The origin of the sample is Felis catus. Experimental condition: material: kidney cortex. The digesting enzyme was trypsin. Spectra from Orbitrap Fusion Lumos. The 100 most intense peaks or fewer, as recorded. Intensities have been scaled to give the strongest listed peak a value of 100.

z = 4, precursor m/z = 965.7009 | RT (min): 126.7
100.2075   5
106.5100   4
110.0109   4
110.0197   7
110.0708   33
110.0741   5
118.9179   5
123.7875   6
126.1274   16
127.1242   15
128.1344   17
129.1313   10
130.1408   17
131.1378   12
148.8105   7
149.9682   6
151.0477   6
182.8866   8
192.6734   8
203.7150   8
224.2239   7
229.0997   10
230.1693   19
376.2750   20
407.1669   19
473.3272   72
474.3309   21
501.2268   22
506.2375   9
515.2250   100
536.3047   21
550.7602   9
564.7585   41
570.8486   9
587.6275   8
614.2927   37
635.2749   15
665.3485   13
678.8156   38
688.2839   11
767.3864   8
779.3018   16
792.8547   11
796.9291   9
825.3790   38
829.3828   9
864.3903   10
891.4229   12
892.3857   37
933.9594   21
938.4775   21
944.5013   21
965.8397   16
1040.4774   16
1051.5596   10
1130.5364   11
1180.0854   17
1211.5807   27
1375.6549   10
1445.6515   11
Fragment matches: 110.0708 imm H | 126.1274 tag reporter | 127.1242 tag reporter | 128.1344 tag reporter | 129.1313 tag reporter | 130.1408 tag reporter | 131.1378 tag reporter | 229.0997 internal PM | 230.1693 whole tag | 376.2750 y1 | 407.1669 internal PGHD | 506.2375 internal PGHDV | 515.2250 b6²⁺ | 536.3047 y2 | 564.7585 b7²⁺ | 614.2927 b8²⁺ | 635.2749 internal PGHDVE | 665.3485 y3 | 678.8156 b9²⁺ | 779.3018 b4 | 792.8547 b11²⁺ | 825.3790 y4 | 829.3828 b20³⁺ | 864.3903 a5 | 892.3857 b5 | 1040.4774 y15²⁺ | 1211.5807 y7
Putative peptide: (+229.16)-DC(+57.02)NC(+57.02)LHVVEPMPVPGHDVEAYC(+57.02)LLC(+57.02)EC(+57.02)K(+229.16), 0.99
PTMs: a TMT 6/10/11-plex tag on the N-terminus, carbamidomethylation on C2, carbamidomethylation on C4, carbamidomethylation on C22, carbamidomethylation on C25, carbamidomethylation on C27 and a TMT 6/10/11-plex tag on K28
Precursor mass error: +0.2 ppm
Matched intensity: 61%
Cleavages seen: 14 of 27
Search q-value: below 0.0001
Protein: Transmembrane protein 9 (TMEM9, A0ABI7W626)
Order taken from the database: D1-C4, P10-M11, P12-V13, P14-A20, C22-L24